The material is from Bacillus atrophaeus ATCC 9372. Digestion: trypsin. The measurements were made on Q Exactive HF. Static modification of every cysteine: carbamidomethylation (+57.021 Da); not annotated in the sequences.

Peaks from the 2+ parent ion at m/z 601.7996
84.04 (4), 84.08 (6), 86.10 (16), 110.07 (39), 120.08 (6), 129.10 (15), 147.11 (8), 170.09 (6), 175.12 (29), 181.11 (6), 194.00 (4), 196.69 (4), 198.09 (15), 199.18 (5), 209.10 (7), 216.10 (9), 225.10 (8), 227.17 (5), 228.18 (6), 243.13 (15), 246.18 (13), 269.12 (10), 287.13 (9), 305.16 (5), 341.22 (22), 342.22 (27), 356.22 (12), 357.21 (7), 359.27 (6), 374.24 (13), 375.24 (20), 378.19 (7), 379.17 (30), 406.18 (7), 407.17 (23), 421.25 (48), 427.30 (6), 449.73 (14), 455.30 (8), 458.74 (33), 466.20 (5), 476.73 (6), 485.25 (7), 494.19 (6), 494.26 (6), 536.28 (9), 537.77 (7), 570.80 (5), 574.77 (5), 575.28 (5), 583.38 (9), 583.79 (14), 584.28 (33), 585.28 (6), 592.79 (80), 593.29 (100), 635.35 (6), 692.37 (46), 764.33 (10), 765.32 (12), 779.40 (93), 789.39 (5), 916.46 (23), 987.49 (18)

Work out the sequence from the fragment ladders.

The precursor sits at m/z 601.7996 with charge 2+, so the neutral mass is 1201.585 Da.

We read the y series from the C-terminus, starting from water plus a proton (19.018):
y1 175.12: +156.10 = R
y3 421.25: +246.13 = maybe F + V; order not shown
y4 536.28: +115.03 = D
y5 635.35: +99.07 = V
y6 692.37: +57.02 = G
y7 779.40: +87.03 = S
y8 916.46: +137.06 = H
y9 987.49: +71.03 = A
Remaining mass between the last y ion and MH+: 215.10 = maybe N + T, or Q + S; order not shown

Stepping through the b ions from the N-terminus, beginning from a proton (1.007):
b2 216.10: +215.09 = maybe N + T, or Q + S; order not shown
b3 287.13: +71.03 = A

Putting the steps together: <215.09>AHSGVD<246.13>R. This is not a full sequence.

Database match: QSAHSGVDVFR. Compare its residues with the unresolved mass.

The gap of 215.09 is QS, calculated 215.091.
The gap of 246.13 is VF, calculated 246.137.
The peptide's calculated mass is 1201.584 Da.

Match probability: 99%
Fragment annotation: 593.29: precursor-NH3++, 779.40: y7, 592.79: precursor-H2O++, 421.25: y3, 692.37: y6, 110.07: immonium H, 458.74: y8++, 175.12: y1, 407.17: b4-NH3, 916.46: y8, 987.49: y9, 198.09: b2-H2O, 449.73: y8-H2O++, 765.32: b8-NH3, 764.33: b8-H2O, 269.12: b3-H2O, 287.13: b3, 536.28: y4, 216.10: b2, 225.10: internal HS, 537.77: y10++, 209.10: internal AH, 406.18: b4-H2O, 485.25: y9-H2O++, 635.35: y5, 181.11: internal AH-CO, 120.08: immonium F, 305.16: y2-NH3, 84.04: immonium Q-NH3